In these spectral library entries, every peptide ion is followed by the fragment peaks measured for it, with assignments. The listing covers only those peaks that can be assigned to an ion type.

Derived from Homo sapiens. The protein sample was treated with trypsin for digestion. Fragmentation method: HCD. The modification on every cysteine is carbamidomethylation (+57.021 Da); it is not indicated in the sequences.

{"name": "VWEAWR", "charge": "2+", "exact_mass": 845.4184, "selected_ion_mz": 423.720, "ions": [[158.093,459,"y1-NH3"],[159.092,1787,"imm. W"],[175.120,1982,"y1"],[258.162,2578,"a2"],[286.157,1146,"b2"],[316.131,197,"WE internal"],[344.174,676,"y2-NH3"],[361.200,452,"y2"],[365.672,250,"y5-NH3++"],[387.166,242,"WEA internal"],[432.237,2881,"y3"],[543.269,1108,"y4-H2O"],[561.281,10000,"y4"],[747.360,4548,"y5"]]}
Estimated probability: 99%

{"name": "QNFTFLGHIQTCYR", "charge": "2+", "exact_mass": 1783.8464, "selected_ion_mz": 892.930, "ions": [[101.071,1597,"a1"],[110.071,2471,"imm. H"],[120.081,4128,"imm. F"],[136.075,1660,"imm. Y"],[175.118,1337,"y1"],[195.086,880,"GH internal"],[225.097,1630,"b2-H2O"],[226.081,1267,"b2-NH3"],[243.108,2507,"b2"],[372.163,780,"b3-H2O"],[373.147,1082,"b3-NH3"],[390.177,1251,"b3"],[474.198,2244,"b4-NH3"],[491.221,900,"b4"],[498.210,821,"y3"],[599.256,2263,"y4"],[620.274,952,"b5-H2O"],[621.265,875,"b5-NH3"],[647.813,887,"y10++"],[698.340,820,"y11++"],[727.315,4421,"y5"],[771.876,1222,"y12++"],[840.400,3772,"y6"],[883.923,3845,"parent-H2O++"],[884.417,9478,"parent-NH3++"],[928.417,902,"b8-NH3"],[977.459,3149,"y7"],[1034.479,10000,"y8"],[1147.564,5156,"y9"],[1287.647,896,"b11"],[1294.634,3933,"y10"],[1395.684,2410,"y11"],[1542.755,1294,"y12"]]}
Estimated probability: 99%

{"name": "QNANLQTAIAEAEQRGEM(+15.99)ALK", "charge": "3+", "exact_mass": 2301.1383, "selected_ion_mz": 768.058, "ions": [[101.072,4299,"a1"],[129.103,3497,"y1-H2O"],[130.087,3350,"y1-NH3"],[147.113,5688,"y1"],[186.088,3765,"NA internal"],[225.099,3566,"b2-H2O"],[226.083,5993,"b2-NH3"],[230.113,1474,"QT internal"],[243.109,4616,"b2"],[260.197,2375,"y2"],[296.137,1392,"b3-H2O"],[297.120,5462,"b3-NH3"],[314.146,2393,"b3"],[331.235,1546,"y3"],[411.162,7024,"b4-NH3"],[524.247,7911,"b5-NH3"],[574.792,1774,"y10++"],[642.832,2130,"y12-CH4SO++"],[652.305,1418,"b6-NH3"],[674.830,5113,"y12++"],[699.375,1961,"y13-CH4SO++"],[731.372,3638,"y13++"],[762.050,7664,"parent-H2O+++"],[785.416,5297,"y15-CH4SO++"],[817.415,10000,"y15++"],[823.406,1895,"b8-H2O"],[849.444,3773,"y16-CH4SO++"],[872.440,2304,"y16-H2O++"],[872.934,5276,"y16-NH3++"],[881.445,8417,"y16++"],[905.987,2276,"y17-CH4SO++"],[937.988,3337,"y17++"],[963.011,1609,"y18-CH4SO++"],[995.007,2692,"y18++"],[995.509,3819,"y18++ isotope"],[998.529,2454,"y19-CH4SO++"],[1012.975,1788,"b19-H2O++"],[1030.526,2518,"y19++"],[1077.536,1405,"y9"],[1148.575,2669,"y10"],[1213.616,1382,"y11-CH4SO"],[1277.621,1697,"y11"],[1284.656,3386,"y12-CH4SO"],[1348.655,4296,"y12"],[1461.740,1412,"y13"]]}
Estimated probability: 99%

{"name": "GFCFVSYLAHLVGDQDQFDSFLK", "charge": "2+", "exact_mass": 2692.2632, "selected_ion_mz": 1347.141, "ions": [[110.071,1899,"imm. H"],[120.081,4583,"imm. F"],[129.102,2332,"y1-H2O"],[130.086,1494,"y1-NH3"],[133.043,5498,"imm. C(cam)"],[147.112,2646,"y1"],[177.102,1604,"a2"],[205.096,1782,"b2"],[209.103,775,"AH internal"],[235.107,775,"SF internal"],[244.092,943,"DQ internal"],[251.149,1025,"HL internal"],[260.196,3491,"y2"],[280.111,2229,"FC-CO internal"],[308.105,2693,"FC internal"],[322.186,1556,"LAH internal"],[332.123,1062,"FDS-H2O internal"],[337.132,774,"a3"],[350.133,1101,"FDS internal"],[365.127,10000,"b3"],[407.173,1603,"CFV internal"],[407.264,1794,"y3"],[416.139,917,"GDQD internal"],[484.200,1356,"a4"],[494.296,5991,"y4"],[512.195,2316,"b4"],[583.267,1483,"a5"],[609.322,2507,"y5"],[611.262,1305,"b5"],[698.294,807,"b6"],[756.393,1958,"y6"],[861.360,751,"b7"],[867.423,1194,"y7-NH3"],[884.451,2815,"y7"],[974.442,913,"b8"],[999.478,1382,"y8"],[1045.480,842,"b9"],[1110.507,1460,"y9-NH3"],[1127.535,2220,"y9"],[1154.540,1760,"a10"],[1182.537,3337,"b10"],[1242.560,1083,"y10"],[1267.623,742,"a11"],[1295.621,3137,"b11"],[1299.579,5244,"y11"],[1394.686,3105,"b12"],[1398.649,3853,"y12"],[1511.737,2881,"y13"],[1648.789,2524,"y14"],[1719.824,2188,"y15"],[1809.823,842,"b16"],[1832.900,917,"y16"]]}
Estimated probability: 99%

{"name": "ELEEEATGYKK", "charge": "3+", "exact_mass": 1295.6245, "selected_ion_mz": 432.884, "ions": [[129.103,3611,"y1-H2O"],[130.087,1400,"y1-NH3"],[136.076,496,"imm. Y"],[147.113,1799,"y1"],[173.093,391,"AT internal"],[215.140,3361,"a2"],[225.124,3209,"b2-H2O"],[231.099,1883,"EE-CO internal"],[241.083,4420,"EE-H2O internal"],[243.136,540,"b2"],[259.094,2011,"EE internal"],[275.209,526,"y2"],[292.169,490,"YK internal"],[298.675,1165,"y5++"],[334.193,1560,"y6++"],[354.167,414,"b3-H2O"],[389.709,3769,"y7-H2O++"],[398.716,1042,"y7++"],[454.232,6763,"y8-H2O++"],[463.238,1488,"y8++"],[495.294,5048,"y4"],[518.753,10000,"y9-H2O++"],[527.760,1485,"y9++"],[596.343,3942,"y5"],[667.384,3620,"y6"],[778.417,528,"y7-H2O"],[796.422,2608,"y7"]]}
Estimated probability: 99%